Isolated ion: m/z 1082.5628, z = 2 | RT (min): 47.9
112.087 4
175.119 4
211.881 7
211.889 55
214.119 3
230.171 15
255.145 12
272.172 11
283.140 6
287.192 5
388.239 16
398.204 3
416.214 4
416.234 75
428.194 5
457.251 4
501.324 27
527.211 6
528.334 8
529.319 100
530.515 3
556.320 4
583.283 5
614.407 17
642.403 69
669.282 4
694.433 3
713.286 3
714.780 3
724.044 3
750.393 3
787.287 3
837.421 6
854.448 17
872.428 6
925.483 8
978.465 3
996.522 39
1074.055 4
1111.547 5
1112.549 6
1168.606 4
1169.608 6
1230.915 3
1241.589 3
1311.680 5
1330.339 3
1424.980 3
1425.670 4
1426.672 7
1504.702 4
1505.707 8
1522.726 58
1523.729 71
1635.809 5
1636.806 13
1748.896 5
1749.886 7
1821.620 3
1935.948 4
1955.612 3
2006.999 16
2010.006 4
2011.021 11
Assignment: [+229.1629]-GEIIPGQEDAAPSNVGQPR
Confidence: high
Not ruled out: n/a
PTMs: a TMT 6/10/11-plex tag on the N-terminus
Theoretical neutral mass: 2163.1123 Da
Backbone bonds with an ion: 13 of 18
Protein's organism: Synechococcus elongatus
Residues whose order the peaks leave open: G6-E8, P12-N14, G16-Q17
Explained peaks: b_3 529.319; b_2 416.234; y_15 M+1 1523.729; b_4 642.403; y_15 1522.726; y_10 996.522; a_3 501.324; y_8 854.448; a_4 614.407; a_2 388.239; cleaved tag 230.171; y_2-NH3 255.145; y_2 272.172; y_9 925.483; y_15-NH3 1505.707; y_14 M+1 1426.672; y_17 M+1 1749.886; int PGQ 283.140; int PGQED 527.211; y_8-NH3 837.421; y_11 M+1 1112.549; y_11 1111.547; y_17 1748.896; y_16 1635.809; int PSNVGQ 583.283; b_1 287.192; y_14 1425.670; y_1 175.119; y_5 556.320; p-NH3^2 1074.055; imm. R-NH3 112.087; y_15-H2O 1504.702; b_9 1168.606; y_4 457.251; int PSNV 398.204; int NV 214.119

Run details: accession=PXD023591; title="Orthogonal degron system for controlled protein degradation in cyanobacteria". Species sampled: Synechococcus elongatus PCC 7942 = FACHB-805. Sample conditions: strain: PCC 7942; method: TMT labelling, nanoLC-MS/MS Q Exactive HF-X, HCD DDA; mixed conditions: uninduced, 2 h induced, 4 h induced degron system (3 replicates each). Cleaved with trypsin.